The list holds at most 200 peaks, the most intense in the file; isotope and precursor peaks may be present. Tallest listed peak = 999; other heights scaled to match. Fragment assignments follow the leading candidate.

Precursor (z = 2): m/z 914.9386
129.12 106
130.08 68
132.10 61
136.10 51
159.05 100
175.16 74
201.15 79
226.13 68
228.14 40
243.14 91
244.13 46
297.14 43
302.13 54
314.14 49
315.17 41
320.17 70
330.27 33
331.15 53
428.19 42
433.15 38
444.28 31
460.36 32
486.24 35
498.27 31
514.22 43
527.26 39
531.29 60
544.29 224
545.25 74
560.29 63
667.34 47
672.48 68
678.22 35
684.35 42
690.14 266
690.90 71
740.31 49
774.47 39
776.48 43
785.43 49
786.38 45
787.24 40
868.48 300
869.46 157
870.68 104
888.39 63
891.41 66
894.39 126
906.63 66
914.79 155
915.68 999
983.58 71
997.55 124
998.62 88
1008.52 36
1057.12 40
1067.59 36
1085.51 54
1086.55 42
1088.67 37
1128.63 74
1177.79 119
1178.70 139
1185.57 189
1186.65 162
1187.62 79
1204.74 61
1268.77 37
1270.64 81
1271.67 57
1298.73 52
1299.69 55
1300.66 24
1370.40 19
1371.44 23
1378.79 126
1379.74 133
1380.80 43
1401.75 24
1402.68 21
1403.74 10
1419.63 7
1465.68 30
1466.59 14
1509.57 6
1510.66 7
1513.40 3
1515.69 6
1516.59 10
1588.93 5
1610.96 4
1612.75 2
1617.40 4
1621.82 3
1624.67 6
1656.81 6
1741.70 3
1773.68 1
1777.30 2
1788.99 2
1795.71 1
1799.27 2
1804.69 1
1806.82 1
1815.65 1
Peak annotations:
ion	m/z
y8	868.48
y5	544.29
y11	1185.57
y11 isotope	1186.65
y8 isotope	869.46
y9	997.55
y9 isotope	998.62
b2	201.15
y10	1128.63
y1	175.16
y5 isotope	545.25
y6	672.48
b5	531.29
y12	1298.73
b3	314.14
b5-NH3	514.22
b7-NH3	684.35
b4	428.19
y5-NH3	527.26
y13	1401.75
y13 isotope	1402.68
y14	1515.69
Proposed peptide: AELNCLGMEPVQPANSR
ID confidence: 99%
Formula: C75H125N23O26S2
Monoisotopic mass: 1827.8608 Da
Precursor error: +1.0 ppm
Explained intensity: 29%
Protein: Chromodomain-helicase-DNA-binding protein 8 (Chd8, Q09XV5)
Residues: 2376-2392

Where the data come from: Sample from Mus musculus. Sample conditions: strain: TX1072 female embryonic stem cell line or derived clone; material: embryonic stem cell nuclear extract; extract: anti-FLAG immunoprecipitation, on-bead digest. Enzyme used for proteolysis: trypsin. Instrument = Orbitrap Fusion; fragmentation = HCD. Fragment m/z values are accurate only to about 0.5.